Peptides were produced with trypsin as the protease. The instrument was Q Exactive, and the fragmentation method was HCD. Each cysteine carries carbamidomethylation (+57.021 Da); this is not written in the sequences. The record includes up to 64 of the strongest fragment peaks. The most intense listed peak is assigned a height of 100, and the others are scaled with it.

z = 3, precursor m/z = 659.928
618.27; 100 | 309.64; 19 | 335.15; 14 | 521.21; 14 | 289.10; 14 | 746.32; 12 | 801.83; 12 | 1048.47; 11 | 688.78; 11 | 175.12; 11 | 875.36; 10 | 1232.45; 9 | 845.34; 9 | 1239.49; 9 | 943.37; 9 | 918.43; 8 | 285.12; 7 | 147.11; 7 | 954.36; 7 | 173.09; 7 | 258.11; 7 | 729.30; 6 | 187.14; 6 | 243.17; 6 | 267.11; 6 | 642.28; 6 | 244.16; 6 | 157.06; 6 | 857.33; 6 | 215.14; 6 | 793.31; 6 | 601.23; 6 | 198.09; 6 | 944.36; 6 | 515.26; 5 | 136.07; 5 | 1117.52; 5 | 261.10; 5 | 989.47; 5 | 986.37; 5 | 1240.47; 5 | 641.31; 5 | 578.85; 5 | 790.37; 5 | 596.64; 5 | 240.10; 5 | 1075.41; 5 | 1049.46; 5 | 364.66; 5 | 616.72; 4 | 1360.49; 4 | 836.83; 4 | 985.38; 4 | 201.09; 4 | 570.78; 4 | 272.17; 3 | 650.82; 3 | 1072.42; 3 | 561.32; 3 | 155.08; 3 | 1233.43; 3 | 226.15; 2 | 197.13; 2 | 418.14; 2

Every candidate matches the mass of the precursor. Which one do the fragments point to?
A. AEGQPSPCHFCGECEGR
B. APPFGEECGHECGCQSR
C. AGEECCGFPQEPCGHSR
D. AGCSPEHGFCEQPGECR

D = AGCSPEHGFCEQPGECR. b and y ions that find a matching peak: 4 for A, 1 for B, 2 for C and 16 for D.

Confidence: very strong, 99%
Interpreted peaks: 175.12 -> y1+, 335.15 -> y2+, 521.21 -> y4+, 618.27 -> y5+, 309.64 -> y5++, 746.32 -> y6+, 875.36 -> y7+, 1239.49 -> y10+, 688.78 -> y11++, 801.83 -> y13++, 845.34 -> y14++, 289.10 -> b3+, 943.37 -> b9+, 1232.45 -> b11+, 616.72 -> b11++, 1360.49 -> b12+, 601.23 -> y5-NH3+, 729.30 -> y6-NH3+, 364.66 -> y6-H2O++, 793.31 -> y13-NH3++, 836.83 -> y14-NH3++, 261.10 -> a3+, 155.08 -> int. PG, 240.10 -> int. EQ-H2O, 258.11 -> int. EQ, 267.11 -> int. EH, 418.14 -> int. CEQ